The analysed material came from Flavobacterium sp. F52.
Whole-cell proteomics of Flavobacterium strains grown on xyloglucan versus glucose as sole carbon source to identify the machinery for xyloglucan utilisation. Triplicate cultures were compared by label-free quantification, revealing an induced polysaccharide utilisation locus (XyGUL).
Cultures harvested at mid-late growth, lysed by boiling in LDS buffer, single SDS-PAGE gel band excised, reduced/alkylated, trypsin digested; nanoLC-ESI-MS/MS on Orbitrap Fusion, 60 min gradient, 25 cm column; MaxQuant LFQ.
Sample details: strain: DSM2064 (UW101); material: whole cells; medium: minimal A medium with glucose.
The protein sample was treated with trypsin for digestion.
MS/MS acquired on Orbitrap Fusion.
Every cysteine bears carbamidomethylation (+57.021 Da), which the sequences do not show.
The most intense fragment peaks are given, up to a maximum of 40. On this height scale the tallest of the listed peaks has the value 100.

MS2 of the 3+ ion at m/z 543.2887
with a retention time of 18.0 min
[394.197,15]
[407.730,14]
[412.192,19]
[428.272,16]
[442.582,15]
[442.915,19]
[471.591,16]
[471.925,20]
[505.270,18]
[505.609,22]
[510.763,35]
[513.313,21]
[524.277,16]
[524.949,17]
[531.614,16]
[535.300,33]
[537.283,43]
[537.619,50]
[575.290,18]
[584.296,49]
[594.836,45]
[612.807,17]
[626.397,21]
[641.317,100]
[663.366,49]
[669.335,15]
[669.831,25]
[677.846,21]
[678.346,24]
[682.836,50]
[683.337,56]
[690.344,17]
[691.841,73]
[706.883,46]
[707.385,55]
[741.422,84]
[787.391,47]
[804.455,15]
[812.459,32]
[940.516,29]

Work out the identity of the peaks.
804.455: y7
594.836: y10++ +LDR
663.366: y11++ +H
706.883: y12++ +S
471.591: y12+++
505.270: y13+++ +T
524.277: y14+++ +G
510.763: b10++
584.296: b11++ +F
641.317: b12++ +N
691.841: b13++ +T
575.290: b11-H2O++
682.836: b13-H2O++
537.283: precursor-H2O+++
471.925: y12+++ iso1
505.609: y13+++ iso1
537.619: precursor-H2O+++ iso1
683.337: b13-H2O++ iso1
707.385: y12++ iso1

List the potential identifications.
#1 GGTSHLDRPVFNTVK: very high